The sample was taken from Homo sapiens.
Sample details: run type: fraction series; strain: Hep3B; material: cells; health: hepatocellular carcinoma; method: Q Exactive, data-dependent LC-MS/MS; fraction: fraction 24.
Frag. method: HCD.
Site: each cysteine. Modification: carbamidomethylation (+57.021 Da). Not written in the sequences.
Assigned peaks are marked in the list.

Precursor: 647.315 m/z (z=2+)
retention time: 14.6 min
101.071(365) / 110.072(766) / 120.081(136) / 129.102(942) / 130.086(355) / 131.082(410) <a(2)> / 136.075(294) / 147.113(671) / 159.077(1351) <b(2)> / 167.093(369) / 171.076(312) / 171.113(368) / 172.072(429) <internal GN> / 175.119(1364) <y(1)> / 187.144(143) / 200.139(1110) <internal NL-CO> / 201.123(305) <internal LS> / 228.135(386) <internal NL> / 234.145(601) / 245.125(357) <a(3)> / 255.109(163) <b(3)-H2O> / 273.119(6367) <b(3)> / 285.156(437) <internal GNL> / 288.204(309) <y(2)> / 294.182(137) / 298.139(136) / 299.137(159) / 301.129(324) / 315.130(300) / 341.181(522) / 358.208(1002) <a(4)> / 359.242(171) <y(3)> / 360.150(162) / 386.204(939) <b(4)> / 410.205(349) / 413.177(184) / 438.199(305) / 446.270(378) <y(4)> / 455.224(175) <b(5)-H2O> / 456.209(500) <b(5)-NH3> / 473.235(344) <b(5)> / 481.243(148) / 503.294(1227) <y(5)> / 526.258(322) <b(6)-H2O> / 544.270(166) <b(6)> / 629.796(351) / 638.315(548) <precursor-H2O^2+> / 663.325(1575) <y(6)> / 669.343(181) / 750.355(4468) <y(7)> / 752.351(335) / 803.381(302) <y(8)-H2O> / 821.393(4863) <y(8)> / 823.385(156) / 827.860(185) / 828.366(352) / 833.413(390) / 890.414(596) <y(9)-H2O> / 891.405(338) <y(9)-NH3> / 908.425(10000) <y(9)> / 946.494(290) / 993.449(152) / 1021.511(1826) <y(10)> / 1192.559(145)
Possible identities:
1. TGNLSASCGSALR: 0.99
Calculated monoisotopic mass: 1292.6143 Da
Matched intensity: 80%
Protein match: RUN and FYVE domain-containing protein 1 (RUFY1, Q96T51)
Organism: Homo sapiens
Order taken from the database: T1-G2